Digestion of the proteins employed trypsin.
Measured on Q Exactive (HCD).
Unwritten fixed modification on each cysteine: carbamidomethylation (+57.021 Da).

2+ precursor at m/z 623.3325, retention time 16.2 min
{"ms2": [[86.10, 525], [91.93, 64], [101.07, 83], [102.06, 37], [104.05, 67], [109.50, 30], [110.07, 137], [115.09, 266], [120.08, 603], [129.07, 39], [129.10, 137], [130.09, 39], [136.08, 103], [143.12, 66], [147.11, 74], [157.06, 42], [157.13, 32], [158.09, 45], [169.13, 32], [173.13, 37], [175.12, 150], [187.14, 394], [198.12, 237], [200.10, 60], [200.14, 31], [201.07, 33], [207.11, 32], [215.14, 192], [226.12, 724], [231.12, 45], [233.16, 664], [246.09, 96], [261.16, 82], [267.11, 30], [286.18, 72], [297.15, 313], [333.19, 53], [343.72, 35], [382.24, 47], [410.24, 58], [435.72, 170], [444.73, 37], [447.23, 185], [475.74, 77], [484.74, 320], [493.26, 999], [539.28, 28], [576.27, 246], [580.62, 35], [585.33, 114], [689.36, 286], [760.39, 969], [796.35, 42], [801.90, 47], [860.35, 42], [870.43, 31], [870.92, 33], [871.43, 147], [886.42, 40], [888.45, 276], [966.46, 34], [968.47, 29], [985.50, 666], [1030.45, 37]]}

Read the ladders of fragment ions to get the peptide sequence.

Precursor record: m/z 623.3325 | charge 2+ | neutral mass 1244.650 Da.

y ladder, starting at 19.018 for water plus a proton, read from the C-terminus:
y1 175.12: +156.10 = R
y3 333.19: +158.07 = a gap that fits A + S, or G + T (order open)
y4 447.23: +114.04 = N
y5 576.27: +129.04 = E
y6 689.36: +113.09 = L/I
y7 760.39: +71.03 = A
y8 888.45: +128.06 = Q
y9 985.50: +97.05 = P
From: last y ion; to: whole peptide (MH+); difference: 260.16 = a gap that fits F + L/I (order open)

That gives [260.16]PQALEN[158.07]R; these steps do not settle the rest. I and L are not distinguished.

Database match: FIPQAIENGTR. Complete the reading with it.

The gap of 260.16 is FI, calculated 260.152.
The gap of 158.07 is GT, calculated 158.069.
Its calculated mass is 1244.651 Da, and the precursor gives 1244.650.

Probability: 99%
Annotation:
175.12 → y1 +R
333.19 → y3 +GT
447.23 → y4 +N
576.27 → y5 +E
689.36 → y6 +I
760.39 → y7 +A
888.45 → y8 +Q
444.73 → y8++
985.50 → y9 +P
493.26 → y9++
261.16 → b2 +FI
158.09 → y1-NH3
870.43 → y8-H2O
871.43 → y8-NH3
435.72 → y8-H2O++
968.47 → y9-NH3
484.74 → y9-NH3++
233.16 → a2
198.12 → internal-PQ-CO
200.10 → internal-QA
226.12 → internal-PQ
297.15 → internal-PQA
410.24 → internal-IPQA
539.28 → internal-PQAIE
86.10 → immonium L/I
101.07 → immonium Q
102.06 → immonium E
120.08 → immonium F